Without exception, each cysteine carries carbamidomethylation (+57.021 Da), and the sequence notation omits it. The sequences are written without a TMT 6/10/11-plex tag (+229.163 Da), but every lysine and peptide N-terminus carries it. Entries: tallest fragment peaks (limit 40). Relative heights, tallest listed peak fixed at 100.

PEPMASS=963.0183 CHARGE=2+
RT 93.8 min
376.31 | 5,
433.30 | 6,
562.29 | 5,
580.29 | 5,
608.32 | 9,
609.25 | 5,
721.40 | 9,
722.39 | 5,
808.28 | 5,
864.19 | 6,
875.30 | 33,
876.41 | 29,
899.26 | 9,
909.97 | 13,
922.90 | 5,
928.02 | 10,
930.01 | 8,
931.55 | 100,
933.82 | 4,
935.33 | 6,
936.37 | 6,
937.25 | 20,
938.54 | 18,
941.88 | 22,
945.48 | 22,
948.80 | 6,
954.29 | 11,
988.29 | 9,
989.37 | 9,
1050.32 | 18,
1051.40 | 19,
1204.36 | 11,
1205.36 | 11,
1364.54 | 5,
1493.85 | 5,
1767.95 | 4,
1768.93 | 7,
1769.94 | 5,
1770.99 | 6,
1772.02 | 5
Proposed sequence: SSGFISELPSEEGK
Chance of being right: 0.99
Mods: only the fixed ones | Chemical formula: C79[13C]8H139N17[15N]2O29 | Mass error: +1.3 ppm | Explained intensity: 27% | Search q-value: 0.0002 | Organism: Homo sapiens | Neutral mass: 1924.022 Da
Annotation: y3 (562.29), a4 (580.29), b4 (608.32), b4 isotope (609.25), b5 (721.40), b5 isotope (722.39), b6 (808.28), y6 (875.30), b7 (937.25), y7 (988.29), b8 (1050.32), y9 (1204.36)

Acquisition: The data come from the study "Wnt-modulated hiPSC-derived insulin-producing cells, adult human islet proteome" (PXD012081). This one is from Homo sapiens. Sample details: run type: fraction series; material: hiPSC-derived pancreatic endocrine cells and adult pancreatic islets (mixed in TMT pool); extract: basic pH reversed-phase peptide fraction. Proteins were subjected to digestion with trypsin. The mass spectrometer used was Orbitrap Fusion, with CID as the fragmentation method. Fragment masses are of low resolution, good to about 0.5 m/z.